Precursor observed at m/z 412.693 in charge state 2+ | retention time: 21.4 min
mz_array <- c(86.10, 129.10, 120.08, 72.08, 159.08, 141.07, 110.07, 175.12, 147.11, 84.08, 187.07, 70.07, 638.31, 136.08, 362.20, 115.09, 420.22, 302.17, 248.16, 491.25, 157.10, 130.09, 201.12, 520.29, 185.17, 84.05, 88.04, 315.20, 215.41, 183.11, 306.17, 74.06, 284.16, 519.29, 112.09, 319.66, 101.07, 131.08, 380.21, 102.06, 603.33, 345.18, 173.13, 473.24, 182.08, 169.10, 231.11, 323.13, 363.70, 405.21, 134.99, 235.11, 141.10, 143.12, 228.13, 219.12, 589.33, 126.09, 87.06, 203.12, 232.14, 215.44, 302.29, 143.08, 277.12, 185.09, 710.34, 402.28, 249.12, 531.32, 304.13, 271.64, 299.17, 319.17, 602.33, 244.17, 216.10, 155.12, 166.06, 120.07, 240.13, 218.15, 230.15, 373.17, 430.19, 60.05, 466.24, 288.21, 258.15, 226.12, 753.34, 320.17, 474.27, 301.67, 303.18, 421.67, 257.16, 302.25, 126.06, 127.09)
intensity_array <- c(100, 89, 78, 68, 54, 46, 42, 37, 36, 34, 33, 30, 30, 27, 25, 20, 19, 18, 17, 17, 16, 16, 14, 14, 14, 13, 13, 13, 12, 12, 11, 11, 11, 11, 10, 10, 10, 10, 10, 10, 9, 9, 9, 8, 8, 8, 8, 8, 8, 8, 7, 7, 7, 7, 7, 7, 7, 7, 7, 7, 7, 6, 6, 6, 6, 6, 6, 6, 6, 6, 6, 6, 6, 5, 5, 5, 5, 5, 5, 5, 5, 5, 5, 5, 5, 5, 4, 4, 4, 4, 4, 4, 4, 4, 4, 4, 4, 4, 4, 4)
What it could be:
* ADFENTK: confident
Molecular formula: C35H53N9O14 | Calculated mass: 823.3712 Da | Intensity explained: 37% | Bond coverage: 6 of 6 | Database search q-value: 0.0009 | Protein's organism: Ectocarpus siliculosus | Measured neutral mass: 823.371 Da | Order not fixed by the main ion series: none
Identified fragments: {"y1-18": 129.10, "immonium F": 120.08, "a2": 159.08, "y1": 147.11, "immonium K-17": 84.08, "b2": 187.07, "y5": 638.31, "y3": 362.20, "y2": 248.16, "y4": 491.25, "y1-17": 130.09, "immonium E-18": 84.05, "immonium D": 88.04, "immonium T": 74.06, "y5(2+)": 319.66, "immonium E": 102.06, "y3-17": 345.18, "y4-18": 473.24, "immonium N": 87.06, "y2-18": 230.15, "y6": 753.34}

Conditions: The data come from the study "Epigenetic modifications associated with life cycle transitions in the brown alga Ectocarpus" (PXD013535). Species sampled: Ectocarpus siliculosus. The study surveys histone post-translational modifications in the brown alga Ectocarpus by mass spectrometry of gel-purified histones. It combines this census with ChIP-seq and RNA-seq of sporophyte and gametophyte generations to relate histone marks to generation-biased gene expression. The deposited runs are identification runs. The protein sample was treated with trypsin for digestion. Acquired on Q Exactive HF-X with HCD.